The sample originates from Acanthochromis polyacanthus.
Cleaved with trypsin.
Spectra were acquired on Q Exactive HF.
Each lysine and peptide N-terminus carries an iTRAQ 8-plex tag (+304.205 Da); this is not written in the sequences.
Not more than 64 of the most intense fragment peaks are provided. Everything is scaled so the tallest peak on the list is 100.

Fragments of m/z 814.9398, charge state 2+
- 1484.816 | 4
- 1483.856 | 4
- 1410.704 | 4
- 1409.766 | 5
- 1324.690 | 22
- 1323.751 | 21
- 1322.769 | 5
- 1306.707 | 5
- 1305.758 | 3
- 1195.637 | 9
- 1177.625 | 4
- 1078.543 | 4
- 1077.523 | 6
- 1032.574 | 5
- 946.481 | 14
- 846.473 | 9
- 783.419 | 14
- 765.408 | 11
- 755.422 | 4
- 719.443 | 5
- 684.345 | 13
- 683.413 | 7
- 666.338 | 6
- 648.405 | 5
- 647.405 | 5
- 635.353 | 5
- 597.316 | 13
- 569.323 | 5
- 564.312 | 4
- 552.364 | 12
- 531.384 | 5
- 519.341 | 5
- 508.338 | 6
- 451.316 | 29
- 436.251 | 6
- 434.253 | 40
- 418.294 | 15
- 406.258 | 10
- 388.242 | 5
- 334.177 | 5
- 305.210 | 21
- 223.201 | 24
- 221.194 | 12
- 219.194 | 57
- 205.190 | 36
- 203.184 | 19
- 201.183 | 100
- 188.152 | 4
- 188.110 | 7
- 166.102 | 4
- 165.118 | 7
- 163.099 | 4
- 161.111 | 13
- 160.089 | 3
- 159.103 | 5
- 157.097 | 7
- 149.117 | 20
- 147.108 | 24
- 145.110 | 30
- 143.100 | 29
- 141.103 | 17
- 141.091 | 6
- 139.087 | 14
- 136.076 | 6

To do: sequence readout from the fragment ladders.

The precursor at m/z 814.9398 with charge 2+ has a neutral mass of 1627.865 Da.

Beginning at water plus a proton (19.018), read the y ions from the C-terminus:
y1 451.316: +432.298 = K(+304.21)
y2 552.364: +101.048 = T
y3 683.413: +131.049 = M
y4 846.473: +163.060 = Y
y6 1032.574: +186.101 = a gap that could be S + V
y7 1195.637: +163.063 = Y
Gap from the last y ion to MH+: 433.24 = E with the terminal +304.21

Start at 1.007 (a proton) and follow the b series from the N-terminus:
b1 434.253: +433.246 = E with the terminal +304.21
b2 597.316: +163.063 = Y
b3 684.345: +87.029 = S
b4 783.419: +99.074 = V
b5 946.481: +163.062 = Y
b6 1077.523: +131.042 = M
Remaining mass between the last b ion and MH+ - H2O: 533.34 = a gap that could be K(+304.21) + T

Assigned peptide EYSVYMTK, theoretical mass 1627.874 Da.

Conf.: confident
Fragment ions: {"imm Y": 136.076, "tag ion": 305.210, "a1": 406.258, "b1": 434.253, "y1": 451.316, "y2": 552.364, "a2": 569.323, "b2": 597.316, "b3-H2O": 666.338, "y3": 683.413, "b3": 684.345, "a4": 755.422, "b4-H2O": 765.408, "b4": 783.419, "y4": 846.473, "b5": 946.481, "y6": 1032.574, "b6": 1077.523, "y7-H2O": 1177.625, "y7": 1195.637}